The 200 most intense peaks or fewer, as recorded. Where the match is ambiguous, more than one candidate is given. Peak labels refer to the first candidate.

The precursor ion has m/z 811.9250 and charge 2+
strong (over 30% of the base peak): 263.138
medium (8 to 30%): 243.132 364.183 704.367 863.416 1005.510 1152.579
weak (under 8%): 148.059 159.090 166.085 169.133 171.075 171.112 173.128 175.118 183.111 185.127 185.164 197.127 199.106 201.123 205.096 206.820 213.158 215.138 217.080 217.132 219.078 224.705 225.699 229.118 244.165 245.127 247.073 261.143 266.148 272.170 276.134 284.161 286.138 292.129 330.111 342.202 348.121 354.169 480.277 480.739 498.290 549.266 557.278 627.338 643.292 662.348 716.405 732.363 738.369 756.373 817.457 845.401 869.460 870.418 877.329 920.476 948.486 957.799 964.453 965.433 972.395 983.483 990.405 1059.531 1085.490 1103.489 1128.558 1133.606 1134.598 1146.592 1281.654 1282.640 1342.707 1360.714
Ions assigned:
- 166.085: y1 +F
- 263.138: y2 +P
- 364.183: y3 +T
- 205.096: b2 +FG
- 549.266: b6
- 662.348: b7 +L
- 863.416: b9 +SN
- 1059.531: b11 +PV
- 1146.592: b12 +S
- 1360.714: b14 +LT
- 245.127: y2-H2O
- 845.401: b9-H2O
- 1128.558: b12-H2O
- 1342.707: b14-H2O
- 169.133: int(PV-CO)
- 171.112: int(GL)
- 173.128: int(LS-CO)
- 183.111: int(LS-H2O)
- 197.127: int(PV)
- 199.106: int(TP)
- 201.123: int(LS)
- 215.138: int(LT)
- 266.148: int(PVS-H2O)
- 284.161: int(PVS)
- 498.290: int(PVSLT)
Best candidate: FGLSSGLSNPVSLTPF - 0.99
Mass error: +0.2 ppm; Share of listed intensity explained: 54%; Source protein: Nuclear pore complex protein Nup153 (NUP153, P49790); Species: Homo sapiens; Order not fixed by the main ion series: F1-G2, L3-G6, S8-N9, P10-V11

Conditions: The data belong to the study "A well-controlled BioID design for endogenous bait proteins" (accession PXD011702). This sample is of Homo sapiens origin. Sample details: strain: HCT116; material: cells; treatment: doxorubicin and biotin; dose: doxorubicin 1 µM; biotin 50 µM; time: 24 h; medium: McCoy's 5A with dialyzed FBS; extract: streptavidin enrichment of biotinylated proteins. Proteins were cut into peptides with trypsin. The data come from Q Exactive. Fragment peaks have been charge-reduced to 1+ wherever their charge could be determined.